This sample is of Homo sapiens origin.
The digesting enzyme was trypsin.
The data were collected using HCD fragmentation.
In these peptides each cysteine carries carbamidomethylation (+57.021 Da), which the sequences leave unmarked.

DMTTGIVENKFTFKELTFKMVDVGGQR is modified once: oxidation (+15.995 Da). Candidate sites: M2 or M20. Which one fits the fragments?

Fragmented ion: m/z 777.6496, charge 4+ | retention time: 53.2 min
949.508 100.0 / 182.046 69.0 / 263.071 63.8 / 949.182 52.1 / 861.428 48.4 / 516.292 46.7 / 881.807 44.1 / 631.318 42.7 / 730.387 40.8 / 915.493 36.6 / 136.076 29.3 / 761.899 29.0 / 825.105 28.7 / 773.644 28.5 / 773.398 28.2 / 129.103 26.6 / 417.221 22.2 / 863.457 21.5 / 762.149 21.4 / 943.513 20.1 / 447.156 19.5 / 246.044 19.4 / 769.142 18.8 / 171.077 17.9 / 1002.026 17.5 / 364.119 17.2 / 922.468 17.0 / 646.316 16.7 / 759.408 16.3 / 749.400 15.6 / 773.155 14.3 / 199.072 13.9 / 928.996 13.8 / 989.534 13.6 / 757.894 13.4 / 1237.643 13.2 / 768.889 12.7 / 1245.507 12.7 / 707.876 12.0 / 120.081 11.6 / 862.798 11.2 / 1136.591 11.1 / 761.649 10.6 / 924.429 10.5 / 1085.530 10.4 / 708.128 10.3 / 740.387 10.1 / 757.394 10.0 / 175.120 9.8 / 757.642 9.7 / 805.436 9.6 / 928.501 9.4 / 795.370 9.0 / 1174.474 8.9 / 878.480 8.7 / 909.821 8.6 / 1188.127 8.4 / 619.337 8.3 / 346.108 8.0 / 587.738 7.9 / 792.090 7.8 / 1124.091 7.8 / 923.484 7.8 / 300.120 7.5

M2 fits b2 at 263.071, y8 at 861.428 and y25^3 at 949.182; the alternative, M20, fails to. The residue carrying it is M2: DM[+15.9949]TTGIVENKFTFKELTFKMVDVGGQR.

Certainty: secure
Annotation: y1 (175.120), y4 (417.221), y5 (516.292), y6 (631.318), y7 (730.387), y8 (861.428), y9 (989.534), y10 (1136.591), y11 (1237.643), y13^2 (740.387), y16^2 (928.501), y16^3 (619.337), y17^2 (1002.026), y20^3 (792.090), y21^3 (825.105), y22^3 (862.798), y23^3 (881.807), y24^3 (915.493), y25^3 (949.182), b2 (263.071), b3 (364.119), b2-CH4SO (199.072), b3-CH4SO (300.120), b3-H2O (346.108), b4-H2O (447.156), precursor-CH4SO^4 (761.649), precursor-NH3^4 (773.398), F immonium (120.081), precursor-CH4SO^4 13C (761.899), precursor-CH4SO^4 13C2 (762.149), precursor-NH3^4 13C (773.644), y16^2 13C (928.996), y25^3 13C (949.508)